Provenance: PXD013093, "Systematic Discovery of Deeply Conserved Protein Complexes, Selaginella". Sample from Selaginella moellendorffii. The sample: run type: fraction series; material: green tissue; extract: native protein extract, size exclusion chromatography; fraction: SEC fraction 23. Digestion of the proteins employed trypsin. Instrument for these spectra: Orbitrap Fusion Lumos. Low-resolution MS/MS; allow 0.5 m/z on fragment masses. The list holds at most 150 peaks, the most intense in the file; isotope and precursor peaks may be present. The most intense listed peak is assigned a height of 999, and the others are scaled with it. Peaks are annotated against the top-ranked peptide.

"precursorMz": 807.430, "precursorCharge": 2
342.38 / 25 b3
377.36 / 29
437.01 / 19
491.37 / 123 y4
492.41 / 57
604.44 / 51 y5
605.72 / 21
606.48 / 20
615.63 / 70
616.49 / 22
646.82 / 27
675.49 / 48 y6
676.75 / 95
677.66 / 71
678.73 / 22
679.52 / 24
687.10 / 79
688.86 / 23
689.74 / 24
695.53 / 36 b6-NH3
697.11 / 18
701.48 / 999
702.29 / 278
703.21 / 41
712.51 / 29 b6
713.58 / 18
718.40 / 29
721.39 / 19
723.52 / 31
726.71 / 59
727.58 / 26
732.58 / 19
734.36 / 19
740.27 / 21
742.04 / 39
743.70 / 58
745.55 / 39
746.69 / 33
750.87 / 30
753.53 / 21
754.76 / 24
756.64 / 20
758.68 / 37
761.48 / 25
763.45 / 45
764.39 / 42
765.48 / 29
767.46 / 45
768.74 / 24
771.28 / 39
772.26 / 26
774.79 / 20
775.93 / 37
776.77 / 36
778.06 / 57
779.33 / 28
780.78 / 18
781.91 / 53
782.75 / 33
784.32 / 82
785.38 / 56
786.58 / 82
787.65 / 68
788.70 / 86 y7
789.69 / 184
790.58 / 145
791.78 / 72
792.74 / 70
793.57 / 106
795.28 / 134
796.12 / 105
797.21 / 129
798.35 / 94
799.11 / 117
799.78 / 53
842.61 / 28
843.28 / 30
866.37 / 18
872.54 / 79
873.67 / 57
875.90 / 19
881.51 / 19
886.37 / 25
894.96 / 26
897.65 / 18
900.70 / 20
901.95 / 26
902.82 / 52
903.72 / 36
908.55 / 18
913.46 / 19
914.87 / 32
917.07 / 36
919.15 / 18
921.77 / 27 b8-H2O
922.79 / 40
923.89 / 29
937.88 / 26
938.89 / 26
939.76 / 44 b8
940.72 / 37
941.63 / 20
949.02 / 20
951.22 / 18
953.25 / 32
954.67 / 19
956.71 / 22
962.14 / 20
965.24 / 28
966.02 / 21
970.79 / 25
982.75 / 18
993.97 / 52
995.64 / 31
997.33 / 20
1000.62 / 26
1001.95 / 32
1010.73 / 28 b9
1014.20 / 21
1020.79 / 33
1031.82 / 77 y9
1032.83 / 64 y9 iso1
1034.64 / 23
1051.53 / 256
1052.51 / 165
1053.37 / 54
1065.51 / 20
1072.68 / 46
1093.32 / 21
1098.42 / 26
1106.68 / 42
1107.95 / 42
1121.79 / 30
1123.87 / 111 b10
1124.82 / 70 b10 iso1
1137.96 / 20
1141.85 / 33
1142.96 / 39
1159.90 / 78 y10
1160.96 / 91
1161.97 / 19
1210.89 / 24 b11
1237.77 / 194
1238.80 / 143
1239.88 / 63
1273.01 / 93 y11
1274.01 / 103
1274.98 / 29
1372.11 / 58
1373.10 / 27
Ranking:
1. NQVLQENLAISQEK | 99%
Mods: none | Calculated monoisotopic mass: 1612.8420 Da | Intensity explained: 12% | Backbone bonds with an ion: 9 of 13 | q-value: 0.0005 | Order not shown by the fragments: N1-V3, Q12-K14